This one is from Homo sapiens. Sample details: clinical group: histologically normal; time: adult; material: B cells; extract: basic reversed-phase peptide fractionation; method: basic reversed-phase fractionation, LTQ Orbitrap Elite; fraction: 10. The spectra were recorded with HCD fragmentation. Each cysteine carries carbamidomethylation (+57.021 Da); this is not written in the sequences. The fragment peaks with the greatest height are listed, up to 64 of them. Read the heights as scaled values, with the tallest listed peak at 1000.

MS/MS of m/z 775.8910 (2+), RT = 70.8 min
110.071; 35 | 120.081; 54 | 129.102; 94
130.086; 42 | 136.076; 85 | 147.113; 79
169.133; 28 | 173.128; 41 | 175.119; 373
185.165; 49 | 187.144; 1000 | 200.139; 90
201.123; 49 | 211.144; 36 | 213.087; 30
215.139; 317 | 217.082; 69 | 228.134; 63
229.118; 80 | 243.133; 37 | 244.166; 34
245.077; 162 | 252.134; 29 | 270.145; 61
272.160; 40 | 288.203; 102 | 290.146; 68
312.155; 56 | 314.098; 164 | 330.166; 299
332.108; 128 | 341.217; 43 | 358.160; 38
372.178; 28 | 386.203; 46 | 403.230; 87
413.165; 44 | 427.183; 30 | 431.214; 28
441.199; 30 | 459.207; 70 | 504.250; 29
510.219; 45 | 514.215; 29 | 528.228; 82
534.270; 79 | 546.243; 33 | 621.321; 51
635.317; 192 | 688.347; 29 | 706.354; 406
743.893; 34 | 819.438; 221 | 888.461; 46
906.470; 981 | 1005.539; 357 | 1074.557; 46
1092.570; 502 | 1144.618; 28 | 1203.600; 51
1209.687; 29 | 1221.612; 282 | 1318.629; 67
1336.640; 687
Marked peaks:
| m/z | ion |
|---|---|
| 187.144 | a2 |
| 906.470 | y8 |
| 1336.640 | y12 |
| 1092.570 | y10 |
| 706.354 | y6 |
| 175.119 | y1 |
| 1005.539 | y9 |
| 215.139 | b2 |
| 330.166 | b3 |
| 1221.612 | y11 |
| 819.438 | y7 |
| 635.317 | y5 |
| 314.098 | internal-DES-H2O |
| 245.077 | internal-DE |
| 332.108 | internal-DES |
| 403.230 | y3 |
| 528.228 | b5-H2O |
| 229.118 | internal-LD |
| 534.270 | y4 |
| 459.207 | b4 |
| 217.082 | internal-ES |
| 290.146 | y2 |
| 1318.629 | y12-H2O |
| 312.155 | b3-H2O |
| 1203.600 | y11-H2O |
| 201.123 | internal-SL |
| 386.203 | y3-NH3 |
| 1074.557 | y10-H2O |
| 888.461 | y8-H2O |
| 173.128 | internal-SL-CO |
| 272.160 | internal-SLA |
| 358.160 | internal-LDE |
| 546.243 | b5 |
| 441.199 | b4-H2O |
| 688.347 | y6-H2O |
| 431.214 | a4 |
Peptide candidates:
1. TLDESVSLATMIDR (near certain)
Modifications: none
Cleavages seen: 12 of 13
Residues whose order the peaks leave open: T1-L2